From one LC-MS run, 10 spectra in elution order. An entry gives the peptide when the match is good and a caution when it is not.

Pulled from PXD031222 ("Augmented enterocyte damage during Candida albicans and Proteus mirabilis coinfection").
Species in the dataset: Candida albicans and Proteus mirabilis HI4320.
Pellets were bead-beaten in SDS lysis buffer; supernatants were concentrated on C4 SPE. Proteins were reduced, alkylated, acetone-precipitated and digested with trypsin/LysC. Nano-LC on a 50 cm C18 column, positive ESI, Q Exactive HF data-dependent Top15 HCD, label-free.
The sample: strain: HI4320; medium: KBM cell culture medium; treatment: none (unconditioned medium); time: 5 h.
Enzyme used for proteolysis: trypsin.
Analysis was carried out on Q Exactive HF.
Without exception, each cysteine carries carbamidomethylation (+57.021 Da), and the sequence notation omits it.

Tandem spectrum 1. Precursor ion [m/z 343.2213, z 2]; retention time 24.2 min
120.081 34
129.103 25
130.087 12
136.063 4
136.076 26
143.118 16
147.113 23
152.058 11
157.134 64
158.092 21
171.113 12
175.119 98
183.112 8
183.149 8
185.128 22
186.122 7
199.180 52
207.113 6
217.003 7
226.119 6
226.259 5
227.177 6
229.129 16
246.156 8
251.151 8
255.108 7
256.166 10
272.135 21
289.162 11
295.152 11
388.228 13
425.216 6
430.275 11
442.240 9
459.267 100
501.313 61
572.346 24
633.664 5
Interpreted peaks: 175.119 y1 +R, 246.156 y2 +A, 430.275 y4 +AI, 501.313 y5 +A, 185.128 b2 +AI, 256.166 b3 +A, 158.092 y1-NH3, 229.129 y2-NH3, 157.134 a2
First choice: AIAAIAR, speculative, 30%

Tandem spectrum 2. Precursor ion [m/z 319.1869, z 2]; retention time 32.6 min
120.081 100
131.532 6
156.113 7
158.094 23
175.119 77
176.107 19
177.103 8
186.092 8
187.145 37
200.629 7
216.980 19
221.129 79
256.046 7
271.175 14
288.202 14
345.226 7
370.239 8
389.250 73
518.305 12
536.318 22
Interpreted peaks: none
First choice: no reliable match

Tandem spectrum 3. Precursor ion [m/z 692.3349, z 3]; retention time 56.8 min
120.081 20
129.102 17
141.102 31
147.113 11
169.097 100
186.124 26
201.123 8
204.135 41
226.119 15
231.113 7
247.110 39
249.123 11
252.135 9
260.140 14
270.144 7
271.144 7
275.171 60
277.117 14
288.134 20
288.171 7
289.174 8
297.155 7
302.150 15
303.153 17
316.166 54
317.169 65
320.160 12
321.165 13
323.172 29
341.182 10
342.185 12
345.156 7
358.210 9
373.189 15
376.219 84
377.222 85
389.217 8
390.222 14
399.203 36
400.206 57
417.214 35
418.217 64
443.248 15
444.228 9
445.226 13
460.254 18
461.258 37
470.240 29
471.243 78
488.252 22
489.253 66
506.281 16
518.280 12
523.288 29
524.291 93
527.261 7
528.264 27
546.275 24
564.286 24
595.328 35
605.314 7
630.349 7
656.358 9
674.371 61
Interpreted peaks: none
First choice: no peptide assigned

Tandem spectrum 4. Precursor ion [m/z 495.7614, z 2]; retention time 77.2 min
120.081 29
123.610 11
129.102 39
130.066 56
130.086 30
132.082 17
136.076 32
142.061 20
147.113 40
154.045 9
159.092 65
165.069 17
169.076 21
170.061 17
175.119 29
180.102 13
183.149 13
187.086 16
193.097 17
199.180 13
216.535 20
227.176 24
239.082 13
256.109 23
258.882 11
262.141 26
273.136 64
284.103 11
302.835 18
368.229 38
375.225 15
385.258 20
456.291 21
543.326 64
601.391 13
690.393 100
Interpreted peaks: 175.119 y1 +R, 385.258 y3 +PI, 456.291 y4 +A, 543.326 y5 +S, 690.393 y6 +F, 368.229 y3-NH3, 284.103 b2-NH3, 273.136 a2, 120.081 immonium F, 159.092 immonium W
First choice: NWFSAPIR, good, 95%
Mass error: -0.1 ppm
Bonds covered: 5 of 7

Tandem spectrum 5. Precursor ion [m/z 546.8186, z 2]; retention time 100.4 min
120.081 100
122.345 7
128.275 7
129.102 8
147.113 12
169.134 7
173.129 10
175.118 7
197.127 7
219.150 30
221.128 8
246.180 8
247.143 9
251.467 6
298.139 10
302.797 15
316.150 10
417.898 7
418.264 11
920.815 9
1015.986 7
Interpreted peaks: 147.113 y1 +K, 246.180 y2 +V, 418.264 y4 +AT, 247.143 b2 +VF, 129.102 y1-H2O, 219.150 a2, 298.139 int DSL-H2O, 316.150 int DSL, 120.081 immonium F
First choice: VFDSLLATVK, fair, 80%

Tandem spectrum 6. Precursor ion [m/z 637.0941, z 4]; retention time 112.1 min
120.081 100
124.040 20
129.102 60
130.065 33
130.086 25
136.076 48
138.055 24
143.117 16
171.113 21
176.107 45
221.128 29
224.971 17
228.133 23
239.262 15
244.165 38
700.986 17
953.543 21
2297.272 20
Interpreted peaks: 244.165 y2 +PK, 171.113 y3(2+) +P, 228.133 y4(2+) +N, 129.102 y1-H2O, 130.086 y1-NH3
First choice: KNHPSQVASQNNVASSILSKNPPK, tentative, 60%; or FTIAASFGNVHGVYKPGNVQLTPK, speculative, 15%

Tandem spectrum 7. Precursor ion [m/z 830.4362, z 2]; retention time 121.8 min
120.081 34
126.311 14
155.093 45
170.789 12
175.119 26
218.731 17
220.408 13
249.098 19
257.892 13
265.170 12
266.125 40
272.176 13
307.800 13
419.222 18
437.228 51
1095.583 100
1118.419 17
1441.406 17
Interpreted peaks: 175.119 y1 +R, 1095.583 y9, 437.228 b3 +WLH, 419.222 b3-H2O, 272.176 a2, 266.125 int HQ, 120.081 immonium F
First choice: WLHQPIETSVFFR, fair, 75%

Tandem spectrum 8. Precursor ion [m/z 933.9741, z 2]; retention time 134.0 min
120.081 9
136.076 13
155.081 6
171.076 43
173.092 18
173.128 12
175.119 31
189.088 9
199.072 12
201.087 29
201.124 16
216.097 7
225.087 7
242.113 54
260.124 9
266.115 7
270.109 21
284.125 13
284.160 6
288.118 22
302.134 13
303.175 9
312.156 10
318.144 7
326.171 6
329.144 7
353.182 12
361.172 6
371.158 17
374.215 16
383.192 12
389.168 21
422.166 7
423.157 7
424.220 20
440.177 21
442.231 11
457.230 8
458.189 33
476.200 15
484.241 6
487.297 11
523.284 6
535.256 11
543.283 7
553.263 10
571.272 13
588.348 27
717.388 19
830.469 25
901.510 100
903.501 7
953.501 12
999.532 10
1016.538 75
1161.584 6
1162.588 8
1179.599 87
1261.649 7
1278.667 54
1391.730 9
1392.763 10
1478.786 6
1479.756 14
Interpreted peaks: none
First choice: unassigned

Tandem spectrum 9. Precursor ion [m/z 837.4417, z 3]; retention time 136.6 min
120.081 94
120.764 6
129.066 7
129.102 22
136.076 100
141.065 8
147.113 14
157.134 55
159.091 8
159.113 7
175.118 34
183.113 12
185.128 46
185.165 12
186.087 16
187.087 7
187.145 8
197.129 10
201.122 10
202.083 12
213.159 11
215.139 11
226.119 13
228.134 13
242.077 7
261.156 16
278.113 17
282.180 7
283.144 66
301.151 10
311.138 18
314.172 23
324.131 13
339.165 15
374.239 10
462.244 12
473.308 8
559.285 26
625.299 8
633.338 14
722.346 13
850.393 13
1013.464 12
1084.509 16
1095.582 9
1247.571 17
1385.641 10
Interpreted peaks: 147.113 y1 +K, 261.156 y2 +N, 374.239 y3 +L, 473.308 y4 +V, 633.338 y5 +C, 185.128 b2 +AL, 314.172 b3 +E, 129.102 y1-H2O, 157.134 a2, 462.244 int PNHL, 136.076 immonium Y
First choice: ALEVQYPNHLIIGSDQVCVLNK, good, 90%
Mass error: +1.3 ppm
Bonds covered: 7 of 21
Probably co-isolated: FYNSVITLGEHYAYQYPATDR/3 at m/z 836.73, with 175.118 y1, 311.138 b2, 559.285 y5, 722.346 y6, 1013.464 y8, 1084.509 y9, 1247.571 y10

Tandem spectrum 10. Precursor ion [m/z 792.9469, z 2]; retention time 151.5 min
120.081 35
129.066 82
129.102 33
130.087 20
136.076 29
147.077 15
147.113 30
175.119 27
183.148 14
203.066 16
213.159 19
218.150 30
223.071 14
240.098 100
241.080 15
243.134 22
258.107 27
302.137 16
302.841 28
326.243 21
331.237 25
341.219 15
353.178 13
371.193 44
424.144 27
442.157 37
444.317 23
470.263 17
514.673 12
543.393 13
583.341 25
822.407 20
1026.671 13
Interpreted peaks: 147.113 y1 +K, 218.150 y2 +A, 331.237 y3 +I, 444.317 y4 +L, 543.393 y5 +V, 1026.671 y9, 258.107 b2 +EQ, 129.102 y1-H2O, 130.087 y1-NH3, 240.098 b2-H2O, 241.080 b2-NH3, 442.157 b4-H2O, 302.137 int SDV, 326.243 int IVL, 341.219 int QIV, 371.193 int IEQ, 470.263 int VIEQ
First choice: EQSDVIEQIVLIAK, firm, 98%
Mass error: +1.4 ppm
Bonds covered: 7 of 13